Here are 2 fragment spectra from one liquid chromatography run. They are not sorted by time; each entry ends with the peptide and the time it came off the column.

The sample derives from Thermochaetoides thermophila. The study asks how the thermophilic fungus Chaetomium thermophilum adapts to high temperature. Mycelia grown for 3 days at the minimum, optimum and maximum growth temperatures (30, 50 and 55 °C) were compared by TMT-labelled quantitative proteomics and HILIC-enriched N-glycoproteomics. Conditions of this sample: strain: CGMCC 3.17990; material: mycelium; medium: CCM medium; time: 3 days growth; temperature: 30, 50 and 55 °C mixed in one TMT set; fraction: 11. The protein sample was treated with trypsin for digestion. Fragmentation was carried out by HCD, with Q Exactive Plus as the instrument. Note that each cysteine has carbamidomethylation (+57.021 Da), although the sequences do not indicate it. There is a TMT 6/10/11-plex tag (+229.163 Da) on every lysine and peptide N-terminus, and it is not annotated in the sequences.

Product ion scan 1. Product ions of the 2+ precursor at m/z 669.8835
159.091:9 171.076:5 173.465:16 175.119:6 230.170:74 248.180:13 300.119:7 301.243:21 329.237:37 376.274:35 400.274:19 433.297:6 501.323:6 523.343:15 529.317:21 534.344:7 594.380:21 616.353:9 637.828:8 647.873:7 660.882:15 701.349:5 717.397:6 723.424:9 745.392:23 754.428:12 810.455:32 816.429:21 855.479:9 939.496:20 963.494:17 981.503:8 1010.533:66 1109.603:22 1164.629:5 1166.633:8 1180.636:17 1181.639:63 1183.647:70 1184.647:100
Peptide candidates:
1) VAQ(deam)SEAFK [99%]
Fragment assignments: whole tag 230.170, a1 301.243, b1 329.237, y1 376.274, b2 400.274, a3 501.323, y2 523.343, b3 529.317, y3 594.380, b4 616.353, prec-18^2+ 660.882, a5 717.397, y4 723.424, b5 745.392, y5 810.455, b6 816.429, y6 939.496, b7 963.494, y7 1010.533
Eluted at 17.4 min

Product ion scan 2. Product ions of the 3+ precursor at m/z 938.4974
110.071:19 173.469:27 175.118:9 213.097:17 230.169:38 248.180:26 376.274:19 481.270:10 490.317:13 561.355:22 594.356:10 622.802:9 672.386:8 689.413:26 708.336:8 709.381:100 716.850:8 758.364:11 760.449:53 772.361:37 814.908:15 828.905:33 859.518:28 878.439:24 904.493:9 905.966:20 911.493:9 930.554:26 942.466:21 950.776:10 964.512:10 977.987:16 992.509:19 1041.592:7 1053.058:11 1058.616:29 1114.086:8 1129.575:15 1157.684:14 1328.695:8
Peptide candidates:
1) NHLDPWHN(deam)GNQLVQAVAQANK [98%]
Fragment assignments: immonium H 110.071, whole tag 230.169, y1 376.274, b2 481.270, y2 490.317, y3 561.355, b3 594.356, b8^2+ 622.802, y4-17 672.386, y4 689.413, b10^2+ 708.336, b4 709.381, y5 760.449, b11^2+ 772.361, b12^2+ 828.905, y6 859.518, b13^2+ 878.439, y15^2+ 911.493, y7 930.554, b14^2+ 942.466, a6 964.512, b15^2+ 977.987, b6 992.509, y8-17 1041.592, y17^2+ 1053.058, y8 1058.616, b7 1129.575, y9 1157.684
Eluted at 26.9 min